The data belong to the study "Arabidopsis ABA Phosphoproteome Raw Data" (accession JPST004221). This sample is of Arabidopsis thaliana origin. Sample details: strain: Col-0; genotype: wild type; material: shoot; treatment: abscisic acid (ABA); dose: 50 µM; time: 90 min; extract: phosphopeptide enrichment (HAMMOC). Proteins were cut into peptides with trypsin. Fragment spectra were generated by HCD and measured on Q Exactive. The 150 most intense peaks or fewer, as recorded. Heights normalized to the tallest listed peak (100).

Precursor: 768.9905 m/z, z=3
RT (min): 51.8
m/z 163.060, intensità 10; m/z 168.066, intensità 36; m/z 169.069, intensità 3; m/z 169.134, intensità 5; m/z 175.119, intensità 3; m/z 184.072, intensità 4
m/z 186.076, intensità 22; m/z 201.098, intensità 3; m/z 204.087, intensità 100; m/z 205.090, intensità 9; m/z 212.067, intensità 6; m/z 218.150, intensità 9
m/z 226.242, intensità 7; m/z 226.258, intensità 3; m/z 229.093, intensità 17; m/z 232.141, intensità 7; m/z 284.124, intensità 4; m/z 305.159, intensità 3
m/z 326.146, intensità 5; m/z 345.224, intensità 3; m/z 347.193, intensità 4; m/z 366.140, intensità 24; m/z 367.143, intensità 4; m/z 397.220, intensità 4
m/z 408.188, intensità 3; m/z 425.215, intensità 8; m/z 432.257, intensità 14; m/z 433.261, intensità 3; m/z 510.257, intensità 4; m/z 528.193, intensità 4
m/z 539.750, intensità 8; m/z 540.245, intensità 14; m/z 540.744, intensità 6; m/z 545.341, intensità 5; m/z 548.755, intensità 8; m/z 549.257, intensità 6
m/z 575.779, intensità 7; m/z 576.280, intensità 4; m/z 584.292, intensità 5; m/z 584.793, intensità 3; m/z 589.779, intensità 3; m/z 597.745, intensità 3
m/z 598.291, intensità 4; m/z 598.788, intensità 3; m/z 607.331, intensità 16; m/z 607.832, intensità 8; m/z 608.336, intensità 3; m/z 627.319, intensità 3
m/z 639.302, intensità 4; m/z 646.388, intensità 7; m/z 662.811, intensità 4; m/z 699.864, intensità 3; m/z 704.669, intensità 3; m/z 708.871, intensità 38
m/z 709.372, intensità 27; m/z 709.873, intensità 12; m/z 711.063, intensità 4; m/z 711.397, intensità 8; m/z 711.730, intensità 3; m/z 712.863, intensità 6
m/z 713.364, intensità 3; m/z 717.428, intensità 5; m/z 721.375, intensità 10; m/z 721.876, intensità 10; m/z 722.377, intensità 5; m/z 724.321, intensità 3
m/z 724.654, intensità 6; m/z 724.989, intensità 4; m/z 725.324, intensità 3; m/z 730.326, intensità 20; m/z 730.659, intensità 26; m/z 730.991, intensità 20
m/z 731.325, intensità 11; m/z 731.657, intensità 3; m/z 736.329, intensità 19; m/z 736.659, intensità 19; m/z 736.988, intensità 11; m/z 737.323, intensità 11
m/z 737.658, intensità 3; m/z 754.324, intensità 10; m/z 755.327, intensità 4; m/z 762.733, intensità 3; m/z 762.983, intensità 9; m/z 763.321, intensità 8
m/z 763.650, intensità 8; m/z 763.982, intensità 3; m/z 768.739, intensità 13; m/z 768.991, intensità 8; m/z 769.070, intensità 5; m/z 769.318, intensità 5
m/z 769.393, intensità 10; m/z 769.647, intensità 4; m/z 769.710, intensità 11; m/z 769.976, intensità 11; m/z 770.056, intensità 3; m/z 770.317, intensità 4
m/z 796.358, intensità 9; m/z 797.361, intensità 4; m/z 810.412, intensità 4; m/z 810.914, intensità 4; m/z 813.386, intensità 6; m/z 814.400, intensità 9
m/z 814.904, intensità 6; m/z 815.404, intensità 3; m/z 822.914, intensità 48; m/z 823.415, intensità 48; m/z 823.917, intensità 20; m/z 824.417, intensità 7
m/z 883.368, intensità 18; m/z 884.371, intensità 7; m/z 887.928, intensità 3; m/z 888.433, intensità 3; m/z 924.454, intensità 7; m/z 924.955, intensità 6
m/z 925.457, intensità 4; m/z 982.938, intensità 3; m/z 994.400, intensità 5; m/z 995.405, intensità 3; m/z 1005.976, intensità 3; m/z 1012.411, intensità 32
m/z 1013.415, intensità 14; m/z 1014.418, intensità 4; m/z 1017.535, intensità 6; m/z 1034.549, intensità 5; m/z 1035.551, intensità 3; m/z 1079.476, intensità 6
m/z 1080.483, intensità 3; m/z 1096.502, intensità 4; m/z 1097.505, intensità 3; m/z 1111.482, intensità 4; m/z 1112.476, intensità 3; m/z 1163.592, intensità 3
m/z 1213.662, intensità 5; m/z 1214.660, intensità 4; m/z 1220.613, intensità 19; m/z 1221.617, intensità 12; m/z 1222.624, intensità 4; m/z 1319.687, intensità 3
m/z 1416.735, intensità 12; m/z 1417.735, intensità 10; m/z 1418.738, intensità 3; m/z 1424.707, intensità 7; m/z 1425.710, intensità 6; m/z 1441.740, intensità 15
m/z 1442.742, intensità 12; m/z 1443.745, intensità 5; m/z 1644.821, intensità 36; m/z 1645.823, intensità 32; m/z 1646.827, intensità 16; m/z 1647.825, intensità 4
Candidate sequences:
1. QNLRDGEVS(ph)DVEEDEYEAK [firm]
Modified residues: phosphorylation on S9
Molecular formula: C91H142N25O43P
Monoisotopic mass: 2303.9431 Da
Error: +2.9 ppm
Share of listed intensity explained: 20%
Backbone bonds with an ion: 10 of 18
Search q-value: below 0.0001
Neutral mass: 2303.950 Da
Stretches of unproven order: Q1-D5, G6-E7, V8-D10, A18-K19
Fragment ions: 1012.411 y8; 736.329 parent-H3PO4+++; 736.659 parent-H3PO4+++ M+1; 883.368 y7; 1013.415 y8 M+1; 737.323 parent-H3PO4+++ M+3; 736.988 parent-H3PO4+++ M+2; 754.324 y6; 218.150 y2; 762.983 parent-H2O+++; 796.358 b7-NH3; 763.321 parent-H2O+++ M+1; 763.650 parent-H2O+++ M+2; 768.991 parent+++; 548.755 b10-H3PO4++; 884.371 y7 M+1; 813.386 b7; 549.257 b10-H3PO4++ M+1; 994.400 y8-H2O; 510.257 y4; 598.291 b11-H3PO4++; 755.327 y6 M+1; 639.302 y5; 1111.482 y9; 1014.418 y8 M+2; 797.361 b7-NH3 M+1; 347.193 y3; 662.811 b12-H3PO4++; 1096.502 b10-H3PO4; 597.745 b10++; 598.788 b11-H3PO4++ M+1; 995.405 y8-H2O M+1; 305.159 b5-H2O++; 763.982 parent-H2O+++ M+3; 627.319 b5; 982.938 y17-H3PO4++; 1097.505 b10-H3PO4 M+1; 1112.476 y9 M+1